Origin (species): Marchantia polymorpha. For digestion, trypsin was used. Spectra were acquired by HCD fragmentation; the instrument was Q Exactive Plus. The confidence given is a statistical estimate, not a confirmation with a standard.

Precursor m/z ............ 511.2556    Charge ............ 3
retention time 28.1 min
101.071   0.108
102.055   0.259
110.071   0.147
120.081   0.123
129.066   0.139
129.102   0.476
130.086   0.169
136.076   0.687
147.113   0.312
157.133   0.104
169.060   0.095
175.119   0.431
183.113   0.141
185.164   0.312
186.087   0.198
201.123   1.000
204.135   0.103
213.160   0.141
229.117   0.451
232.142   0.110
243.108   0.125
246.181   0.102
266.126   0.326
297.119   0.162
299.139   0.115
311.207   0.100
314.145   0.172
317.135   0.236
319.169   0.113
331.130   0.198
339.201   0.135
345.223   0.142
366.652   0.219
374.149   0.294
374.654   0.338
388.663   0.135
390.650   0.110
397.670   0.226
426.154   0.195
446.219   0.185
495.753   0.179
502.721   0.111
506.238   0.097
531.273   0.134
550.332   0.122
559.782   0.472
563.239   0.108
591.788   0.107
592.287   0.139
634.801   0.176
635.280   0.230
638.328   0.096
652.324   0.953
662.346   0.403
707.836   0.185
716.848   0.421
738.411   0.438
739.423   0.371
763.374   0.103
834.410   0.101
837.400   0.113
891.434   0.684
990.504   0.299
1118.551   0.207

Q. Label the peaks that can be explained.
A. 101.071 immonium Q, 102.055 immonium E, 129.066 internal-GA, 175.119 y1, 186.087 internal-GQ, 201.123 a2, 229.117 b2, 243.108 internal-GQG, 314.145 internal-GQGA, 446.219 y8++, 495.753 y9++, 506.238 y4, 531.273 y10++, 559.782 y11++, 634.801 b13-H2O++, 635.280 y5, 652.324 y13++, 707.836 y14-H2O++, 716.848 y14++, 763.374 y6, 834.410 y7, 891.434 y8, 990.504 y9, 1118.551 y11

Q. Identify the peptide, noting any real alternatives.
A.
1. VEGQGAVGAKEEMAR 99%